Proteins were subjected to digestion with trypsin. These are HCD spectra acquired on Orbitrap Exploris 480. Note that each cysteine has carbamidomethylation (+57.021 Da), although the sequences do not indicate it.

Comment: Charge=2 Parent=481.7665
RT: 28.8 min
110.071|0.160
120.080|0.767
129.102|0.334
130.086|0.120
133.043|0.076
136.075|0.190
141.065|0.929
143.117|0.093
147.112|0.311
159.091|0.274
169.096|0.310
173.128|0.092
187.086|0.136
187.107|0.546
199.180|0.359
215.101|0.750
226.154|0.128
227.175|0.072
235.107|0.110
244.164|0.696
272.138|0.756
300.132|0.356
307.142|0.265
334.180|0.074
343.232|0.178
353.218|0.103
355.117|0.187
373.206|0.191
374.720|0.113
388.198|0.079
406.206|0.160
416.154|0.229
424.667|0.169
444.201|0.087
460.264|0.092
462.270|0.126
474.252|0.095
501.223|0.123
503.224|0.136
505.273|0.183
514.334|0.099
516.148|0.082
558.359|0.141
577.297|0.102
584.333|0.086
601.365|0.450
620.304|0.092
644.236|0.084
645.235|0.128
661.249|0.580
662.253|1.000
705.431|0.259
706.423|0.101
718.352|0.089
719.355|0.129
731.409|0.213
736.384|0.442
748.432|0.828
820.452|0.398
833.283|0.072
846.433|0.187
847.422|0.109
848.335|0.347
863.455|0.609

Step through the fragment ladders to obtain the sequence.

Given a precursor m/z of 481.7665 and a charge of 2+, the neutral mass equals 961.518 Da.

y-ion ladder, read starting at the C-terminus, from H2O plus a proton (19.018):
y1 147.112: +128.094 = K
y2 244.164: +97.052 = P
y3 343.232: +99.068 = V
y4 514.334: +171.102 = K(+43.01)
y5 601.365: +87.031 = S
y6 748.432: +147.067 = F
y7 863.455: +115.023 = D
Delta mass, final y ion to intact peptide (MH+): 99.07 = V

b ladder as read from the N-terminus, with a proton (1.007) as the base:
b2 215.101: +214.094 = perhaps D + V (order unknown)
b? 620.304: +405.203 = an unresolved gap
Remaining mass between the last b ion and MH+ - H2O: 324.21 = an unresolved gap

So the match is VDFSK(carb)VPK, and its mass works out to 961.523 Da.

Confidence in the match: 90%
Annotation: y6 at 748.432 | imm(F) at 120.080 | b2 at 215.101 | y2 at 244.164 | y7 at 863.455 | a2 at 187.107 | y5 at 601.365 | y1-H2O at 129.102 | y1 at 147.112 | y6-NH3 at 731.409 | y7-NH3 at 846.433 | internal FSK(carb)V at 505.273 | y3 at 343.232 | internal FSK(carb) at 406.206 | y2-H2O at 226.154 | y1-NH3 at 130.086 | y6²⁺ at 374.720 | y4 at 514.334 | b5 at 620.304 | y5-NH3 at 584.333 | internal FSK(carb)-H2O at 388.198